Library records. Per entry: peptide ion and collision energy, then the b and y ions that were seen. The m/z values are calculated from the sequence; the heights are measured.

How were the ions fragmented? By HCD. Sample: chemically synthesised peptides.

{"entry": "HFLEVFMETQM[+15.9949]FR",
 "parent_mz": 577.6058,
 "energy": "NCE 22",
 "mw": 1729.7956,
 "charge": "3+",
 "data": [[175.119, 7, "y1"], [285.135, 4, "b2"], [299.144, 1, "y4^2"], [322.187, 16, "y2"], [349.668, 18, "y5^2"], [387.203, 15, "b6^2"], [398.219, 1, "b3"], [414.189, 3, "y6^2"], [452.723, 8, "b7^2"], [469.223, 16, "y3"], [479.710, 21, "y7^2"], [517.244, 9, "b8^2"], [527.261, 13, "b4"], [553.244, 13, "y8^2"], [567.768, 7, "b9^2"], [597.281, 27, "y4"], [626.330, 74, "b5"], [698.329, 47, "y5"], [705.315, 9, "b11^2"], [773.398, 100, "b6"], [827.372, 44, "y6"], [904.439, 22, "b7"], [958.412, 24, "y7"], [1033.481, 12, "b8"], [1105.480, 1, "y8"], [1134.529, 1, "b9"]]}

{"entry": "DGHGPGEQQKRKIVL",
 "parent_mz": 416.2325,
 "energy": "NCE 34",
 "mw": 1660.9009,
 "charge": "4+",
 "data": [[132.102, 100, "y1"], [155.561, 1, "b3^2"], [173.056, 5, "b2"], [184.072, 4, "b4^2"], [231.170, 32, "y2"], [261.109, 3, "b6^2"], [310.115, 75, "b3"], [325.630, 7, "b7^2"], [367.136, 83, "b4"], [378.776, 8, "y6^2"], [389.659, 2, "b8^2"], [432.598, 23, "y11^3"], [442.806, 18, "y7^2"], [451.605, 14, "y12^3"], [472.349, 3, "y4"], [477.920, 11, "b13^3"], [497.291, 18, "y13^3"], [506.835, 34, "y8^2"], [510.943, 24, "b14^3"], [516.299, 14, "y14^3"], [521.210, 42, "b6"], [571.356, 26, "y9^2"], [599.867, 75, "y10^2"], [628.450, 7, "y5"], [648.393, 8, "y11^2"], [650.253, 10, "b7"], [659.834, 3, "b12^2"], [676.904, 21, "y12^2"], [756.545, 10, "y6"], [778.311, 3, "b8"], [884.604, 7, "y7"], [1012.663, 2, "y8"]]}

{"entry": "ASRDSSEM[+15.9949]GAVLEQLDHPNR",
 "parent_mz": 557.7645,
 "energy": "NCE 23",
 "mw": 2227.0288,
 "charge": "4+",
 "data": [[175.119, 1, "y1"], [262.140, 2, "y4^2"], [367.159, 9, "b7^2"], [374.528, 2, "y9^3"], [376.196, 1, "y6^2"], [386.215, 8, "y3"], [407.551, 7, "y10^3"], [430.204, 2, "b4"], [431.230, 2, "y11^3"], [440.225, 6, "y7^2"], [440.677, 28, "b8^2"], [450.237, 1, "y12^3"], [469.188, 20, "b9^2"], [499.249, 24, "y13^3"], [504.706, 19, "b10^2"], [504.746, 15, "y8^2"], [517.237, 5, "b5"], [523.274, 6, "y4"], [542.263, 27, "y14^3"], [554.240, 12, "b11^2"], [561.289, 81, "y9^2"], [571.274, 1, "y15^3"], [604.269, 12, "b6"], [610.823, 97, "y10^2"], [638.300, 4, "y5"], [646.341, 17, "y11^2"], [674.852, 100, "y12^2"], [719.671, 3, "y19^3"], [733.311, 33, "b7"], [748.370, 18, "y13^2"], [751.385, 3, "y6"], [853.388, 1, "b16^2"], [879.443, 3, "y7"], [880.346, 3, "b8"], [937.368, 5, "b9"], [1008.405, 8, "b10"], [1107.474, 2, "b11"]]}

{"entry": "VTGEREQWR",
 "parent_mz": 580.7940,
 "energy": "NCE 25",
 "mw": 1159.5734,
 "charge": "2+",
 "data": [[175.119, 68, "y1"], [201.123, 35, "b2"], [361.198, 8, "y2"], [387.704, 100, "y5^2"], [480.736, 17, "y7^2"], [489.257, 45, "y3"], [493.738, 7, "b8^2"], [531.260, 17, "y8^2"], [543.289, 11, "b5"], [618.299, 21, "y4"], [672.331, 46, "b6"], [800.390, 28, "b7"], [986.469, 46, "b8"]]}

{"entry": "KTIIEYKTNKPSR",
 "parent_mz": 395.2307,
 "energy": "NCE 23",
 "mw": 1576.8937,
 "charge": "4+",
 "data": [[175.119, 4, "y1"], [180.106, 40, "y3^2"], [228.663, 1, "b4^2"], [230.150, 3, "b2"], [244.153, 1, "y4^2"], [262.151, 9, "y2"], [277.500, 3, "y7^3"], [293.184, 1, "b5^2"], [301.174, 1, "y5^2"], [331.854, 100, "y8^3"], [343.234, 17, "b3"], [351.698, 23, "y6^2"], [359.204, 89, "y3"], [374.868, 3, "y9^3"], [407.240, 7, "b10^3"], [412.563, 16, "y10^3"], [415.746, 23, "y7^2"], [439.591, 1, "b11^3"], [450.258, 19, "y11^3"], [456.318, 14, "b4"], [483.940, 43, "y12^3"], [489.287, 2, "b8^2"], [497.277, 35, "y8^2"], [546.308, 3, "b9^2"], [561.799, 37, "y9^2"], [585.361, 13, "b5"], [601.342, 3, "y5"], [610.356, 8, "b10^2"], [618.341, 76, "y10^2"], [674.883, 2, "y11^2"], [702.389, 5, "y6"], [702.398, 5, "b12^2"], [748.424, 2, "b6"], [830.484, 1, "y7"], [1091.609, 1, "b9"]]}

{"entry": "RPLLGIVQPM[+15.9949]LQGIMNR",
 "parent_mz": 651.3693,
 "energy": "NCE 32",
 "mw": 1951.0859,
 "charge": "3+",
 "data": [[175.119, 9, "y1"], [289.162, 8, "y2"], [375.255, 5, "b7^2"], [420.202, 13, "y3"], [439.285, 11, "b8^2"], [487.811, 10, "b9^2"], [533.286, 8, "y4"], [537.351, 14, "b5"], [538.273, 60, "y9^2"], [561.329, 6, "b10^2"], [590.308, 46, "y5"], [650.435, 70, "b6"], [718.366, 36, "y6"], [749.503, 48, "b7"], [831.451, 40, "y7"], [877.562, 100, "b8"], [978.486, 8, "y8"], [1075.539, 46, "y9"]]}

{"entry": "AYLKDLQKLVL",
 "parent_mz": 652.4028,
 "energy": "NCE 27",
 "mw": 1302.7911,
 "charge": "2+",
 "data": [[132.102, 11, "y1"], [231.170, 24, "y2"], [235.108, 44, "b2"], [344.254, 7, "y3"], [348.192, 15, "b3"], [472.349, 8, "y4"], [478.811, 12, "y8^2"], [480.779, 11, "b8^2"], [535.353, 21, "y9^2"], [537.321, 75, "b9^2"], [586.856, 100, "b10^2"], [591.314, 7, "b5"], [616.884, 5, "y10^2"], [704.398, 14, "b6"], [828.519, 11, "y7"], [832.456, 28, "b7"], [956.614, 16, "y8"], [960.551, 20, "b8"], [1069.698, 5, "y9"], [1073.635, 21, "b9"], [1172.704, 4, "b10"]]}

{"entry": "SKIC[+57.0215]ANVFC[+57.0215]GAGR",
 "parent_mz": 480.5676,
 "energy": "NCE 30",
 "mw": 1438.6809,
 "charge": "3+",
 "data": [[175.119, 13, "y1"], [216.134, 6, "b2"], [232.140, 5, "y2"], [260.618, 7, "y5^2"], [280.647, 1, "b5^2"], [303.178, 6, "y3"], [329.218, 2, "b3"], [334.153, 4, "y6^2"], [337.668, 5, "b6^2"], [360.199, 59, "y4"], [387.202, 6, "b7^2"], [489.249, 24, "b4"], [520.230, 100, "y5"], [560.286, 6, "b5"], [667.298, 41, "y6"], [674.329, 14, "b6"], [766.366, 2, "y7"], [773.397, 30, "b7"], [920.466, 4, "b8"]]}

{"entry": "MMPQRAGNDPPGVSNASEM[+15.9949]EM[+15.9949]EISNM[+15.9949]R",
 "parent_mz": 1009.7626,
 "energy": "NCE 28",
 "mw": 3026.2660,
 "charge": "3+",
 "data": [[175.119, 10, "y1"], [263.088, 10, "b2"], [322.154, 6, "y2"], [436.197, 10, "y3"], [523.229, 41, "y4"], [636.313, 10, "y5"], [676.316, 7, "b13^2"], [715.338, 6, "b6"], [765.356, 6, "y6"], [812.372, 8, "b16^2"], [886.402, 9, "b8"], [912.391, 7, "y7"], [965.403, 8, "y17^2"], [993.927, 7, "b19^2"], [1001.429, 100, "b9"], [1013.929, 40, "y18^2"], [1041.434, 11, "y8"], [1098.482, 11, "b10"], [1188.469, 7, "y9"], [1317.512, 8, "y10"], [1351.625, 25, "b13"], [1383.100, 8, "y25^2"], [1404.544, 7, "y11"]]}

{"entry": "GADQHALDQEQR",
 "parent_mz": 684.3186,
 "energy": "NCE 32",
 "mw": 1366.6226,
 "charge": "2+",
 "data": [[129.066, 3, "b2"], [175.119, 17, "y1"], [244.093, 19, "b3"], [303.178, 15, "y2"], [372.151, 5, "b4"], [432.220, 7, "y3"], [498.746, 45, "y8^2"], [509.210, 29, "b5"], [560.279, 54, "y4"], [562.776, 10, "y9^2"], [580.247, 28, "b6"], [620.289, 12, "y10^2"], [655.808, 2, "y11^2"], [675.306, 58, "y5"], [693.331, 13, "b7"], [788.390, 58, "y6"], [808.358, 14, "b8"], [859.427, 100, "y7"], [936.417, 3, "b9"], [996.486, 34, "y8"], [1065.460, 5, "b10"], [1193.518, 2, "b11"]]}

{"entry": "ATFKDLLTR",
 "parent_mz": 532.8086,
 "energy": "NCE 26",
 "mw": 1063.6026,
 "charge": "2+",
 "data": [[173.092, 16, "b2"], [175.119, 10, "y1"], [276.167, 28, "y2"], [320.160, 2, "b3"], [373.232, 20, "y6^2"], [389.251, 10, "y3"], [446.766, 100, "y7^2"], [448.255, 4, "b4"], [497.290, 49, "y8^2"], [563.282, 18, "b5"], [617.362, 91, "y5"], [676.366, 5, "b6"], [745.457, 50, "y6"], [789.451, 6, "b7"], [890.498, 4, "b8"], [892.525, 43, "y7"], [993.573, 2, "y8"]]}

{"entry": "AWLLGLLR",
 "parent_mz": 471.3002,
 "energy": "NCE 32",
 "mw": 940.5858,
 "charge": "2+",
 "data": [[175.119, 10, "y1"], [258.124, 77, "b2"], [286.200, 1, "y5^2"], [288.203, 2, "y2"], [371.208, 11, "b3"], [401.287, 3, "y3"], [458.309, 46, "y4"], [484.292, 1, "b4"], [541.313, 1, "b5"], [571.393, 68, "y5"], [684.477, 100, "y6"], [870.556, 1, "y7"]]}